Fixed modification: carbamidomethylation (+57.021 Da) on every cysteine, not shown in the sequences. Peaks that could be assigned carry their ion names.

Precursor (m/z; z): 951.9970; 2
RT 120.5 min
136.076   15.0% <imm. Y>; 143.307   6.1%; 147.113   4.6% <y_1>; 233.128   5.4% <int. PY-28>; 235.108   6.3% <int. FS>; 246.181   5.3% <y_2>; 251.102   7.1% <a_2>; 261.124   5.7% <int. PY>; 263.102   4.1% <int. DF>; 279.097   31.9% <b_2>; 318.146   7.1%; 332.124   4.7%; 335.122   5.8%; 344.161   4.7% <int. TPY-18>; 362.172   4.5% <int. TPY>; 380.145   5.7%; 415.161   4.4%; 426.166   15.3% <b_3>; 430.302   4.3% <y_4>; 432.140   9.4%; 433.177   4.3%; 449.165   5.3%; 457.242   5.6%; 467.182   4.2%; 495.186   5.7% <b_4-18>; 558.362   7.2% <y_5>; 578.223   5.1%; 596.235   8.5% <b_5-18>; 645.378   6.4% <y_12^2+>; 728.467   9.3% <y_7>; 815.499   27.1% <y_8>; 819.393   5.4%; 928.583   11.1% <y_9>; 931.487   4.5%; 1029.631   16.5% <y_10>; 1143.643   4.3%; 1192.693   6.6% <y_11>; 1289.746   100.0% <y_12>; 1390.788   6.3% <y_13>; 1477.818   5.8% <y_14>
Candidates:
- YDFSTPYTISGIQALVK (confidence 99%)
Precursor error: +1.0 ppm; Matched intensity: 80%; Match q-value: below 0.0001; Protein match: L-cystine-binding protein TcyJ (tcyJ, P0AEM9); Protein positions: 118-134; Observed mass: 1901.979 Da

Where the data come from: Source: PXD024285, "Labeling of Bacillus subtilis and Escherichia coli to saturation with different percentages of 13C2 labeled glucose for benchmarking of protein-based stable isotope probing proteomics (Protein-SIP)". Species listed for the study: Escherichia coli and Bacillus subtilis subsp. subtilis 6051-HGW. Sample details: strain: K12; material: cells; medium: M9 minimal medium with glucose; treatment: glucose-2-13C labeling; dose: 0% 13C2 glucose (natural abundance). The proteins had been digested by trypsin. Spectra from Q Exactive Plus, fragmentation method HCD.